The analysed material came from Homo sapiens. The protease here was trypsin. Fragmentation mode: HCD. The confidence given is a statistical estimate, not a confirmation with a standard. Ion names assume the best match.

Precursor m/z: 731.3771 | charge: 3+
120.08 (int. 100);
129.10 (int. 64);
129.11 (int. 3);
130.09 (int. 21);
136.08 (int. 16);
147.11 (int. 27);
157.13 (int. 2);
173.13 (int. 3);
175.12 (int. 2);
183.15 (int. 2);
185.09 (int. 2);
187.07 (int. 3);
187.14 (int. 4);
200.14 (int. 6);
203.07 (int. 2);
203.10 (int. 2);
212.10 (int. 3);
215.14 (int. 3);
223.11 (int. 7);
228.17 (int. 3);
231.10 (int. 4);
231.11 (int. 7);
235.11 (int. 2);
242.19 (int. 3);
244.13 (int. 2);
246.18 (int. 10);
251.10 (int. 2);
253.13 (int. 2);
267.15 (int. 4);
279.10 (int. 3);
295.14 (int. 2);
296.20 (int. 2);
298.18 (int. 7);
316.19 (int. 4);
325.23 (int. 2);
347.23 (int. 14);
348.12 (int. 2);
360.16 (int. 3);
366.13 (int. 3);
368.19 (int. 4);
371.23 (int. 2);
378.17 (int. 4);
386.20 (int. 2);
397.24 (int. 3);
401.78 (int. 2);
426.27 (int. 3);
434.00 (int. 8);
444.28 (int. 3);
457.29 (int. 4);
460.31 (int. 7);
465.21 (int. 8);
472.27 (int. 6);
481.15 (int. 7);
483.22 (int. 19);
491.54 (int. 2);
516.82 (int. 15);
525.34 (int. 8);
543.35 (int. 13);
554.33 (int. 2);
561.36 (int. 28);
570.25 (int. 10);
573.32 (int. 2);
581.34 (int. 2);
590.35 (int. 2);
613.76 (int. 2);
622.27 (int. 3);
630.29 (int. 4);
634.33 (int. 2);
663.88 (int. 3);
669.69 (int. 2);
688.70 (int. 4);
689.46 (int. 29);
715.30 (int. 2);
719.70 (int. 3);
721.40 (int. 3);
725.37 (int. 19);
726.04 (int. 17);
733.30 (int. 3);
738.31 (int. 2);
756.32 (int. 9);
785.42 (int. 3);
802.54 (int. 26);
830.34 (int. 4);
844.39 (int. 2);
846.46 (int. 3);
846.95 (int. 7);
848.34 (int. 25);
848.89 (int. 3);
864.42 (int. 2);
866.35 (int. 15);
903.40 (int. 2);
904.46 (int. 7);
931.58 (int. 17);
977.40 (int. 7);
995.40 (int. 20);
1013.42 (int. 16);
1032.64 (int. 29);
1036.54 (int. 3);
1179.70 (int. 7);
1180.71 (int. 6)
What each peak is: 147.11 y(1) +K, 246.18 y(2) +V, 347.23 y(3) +T, 460.31 y(4) +I, 561.36 y(5) +T, 689.46 y(6) +K, 802.54 y(7) +I, 401.78 y(7)^2+, 931.58 y(8) +E, 1032.64 y(9) +T, 516.82 y(9)^2+, 1179.70 y(10) +F, 590.35 y(10)^2+, 663.88 y(11)^2+ +F, 721.40 y(12)^2+ +D, 846.46 y(14)^2+ +SY, 187.07 b(2) +EG, 386.20 b(4) +AK, 866.35 b(8), 1013.42 b(9) +F, 129.10 y(1)-18, 130.09 y(1)-17, 228.17 y(2)-18, 543.35 y(5)-18, 457.29 y(8)-18^2+, 581.34 y(10)-18^2+, 368.19 b(4)-18, 185.09 b(4)-17^2+, 483.22 b(5)-18, 570.25 b(6)-18, 848.34 b(8)-18, 995.40 b(9)-18, 622.27 b(11)-18^2+, 725.37 precursor-18^3+, 187.14 TI-28 internal, 200.14 AK internal, 203.07 DS internal, 203.10 TE-28 internal, 215.14 TI internal, 223.11 SY-28 internal, 231.10 TE internal, 242.19 IK internal, 244.13 KD internal, 251.10 SY internal, 267.15 FF-28 internal, 279.10 YD internal, 295.14 FF internal, 298.18 TIT-18 internal, 316.19 TIT internal, 348.12 DSY-18 internal, 366.13 DSY internal, 371.23 EIK internal, 444.28 KTIT internal, 472.27 TEIK internal, 481.15 DSYD internal, 120.08 imm F, 136.08 imm Y
Candidate: EGAKDSYDFFTEIKTITVK - 99%
Elemental formula: C100H154N22O33
Precursor mass error: +2.1 ppm
Explained intensity: 80%
Bonds covered: 15 of 18
Protein match: 2-aminomuconic semialdehyde dehydrogenase (ALDH8A1, Q9H2A2)
Location: 468-486
Organism: Homo sapiens
Measured neutral mass: 2191.109 Da
Order not shown by the fragments: E1-G2, A3-K4, S6-Y7